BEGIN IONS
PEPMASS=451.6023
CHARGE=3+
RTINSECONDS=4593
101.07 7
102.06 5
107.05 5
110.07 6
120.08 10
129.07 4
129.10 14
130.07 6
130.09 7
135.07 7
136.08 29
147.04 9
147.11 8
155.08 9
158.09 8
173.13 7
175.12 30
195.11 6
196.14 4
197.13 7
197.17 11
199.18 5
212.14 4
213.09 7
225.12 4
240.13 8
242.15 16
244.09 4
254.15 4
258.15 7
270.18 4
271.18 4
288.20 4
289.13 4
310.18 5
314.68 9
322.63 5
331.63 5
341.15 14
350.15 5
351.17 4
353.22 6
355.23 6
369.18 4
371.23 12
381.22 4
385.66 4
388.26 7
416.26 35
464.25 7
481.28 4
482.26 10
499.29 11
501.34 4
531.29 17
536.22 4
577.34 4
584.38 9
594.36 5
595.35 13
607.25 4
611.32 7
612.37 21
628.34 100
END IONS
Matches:
- KELQLIPDQLR 99%
Modifications: none
Molecular formula: C60H105N17O18
Explained intensity: 62%
Backbone bonds with an ion: 9 of 10
From protein: Nuclear pore complex protein Nup88 (NUP88, Q99567)
Residues: 663-673
Protein's organism: Homo sapiens
Precursor neutral mass: 1351.785 Da
Order not shown by the fragments: K1-E2
Interpreted peaks: 101.07: Q immonium | 102.06: E immonium | 158.09: y1-NH3 | 175.12: y1 | 213.09: internal-PD | 240.13: b2-H2O | 242.15: internal-LQ | 244.09: internal-DQ | 258.15: b2 | 271.18: y2-NH3 | 288.20: y2 | 314.68: y5 2+ | 341.15: internal-PDQ | 353.22: b3-H2O | 355.23: internal-LQL | 371.23: b3 | 416.26: y3 | 481.28: b4-H2O | 482.26: b4-NH3 | 499.29: b4 | 531.29: y4 | 584.38: a5 | 594.36: b5-H2O | 595.35: b5-NH3 | 611.32: y5-NH3 | 612.37: b5 | 628.34: y5

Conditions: The biological source of the sample is Homo sapiens. Sample details: strain: HUVEC (primary human umbilical vein endothelial cells); material: endothelial cells; treatment: interleukin 1-beta; extract: nuclear protein fraction; method: label-free DDA, Q Exactive. Enzyme used for proteolysis: trypsin. Fragmentation mode: HCD.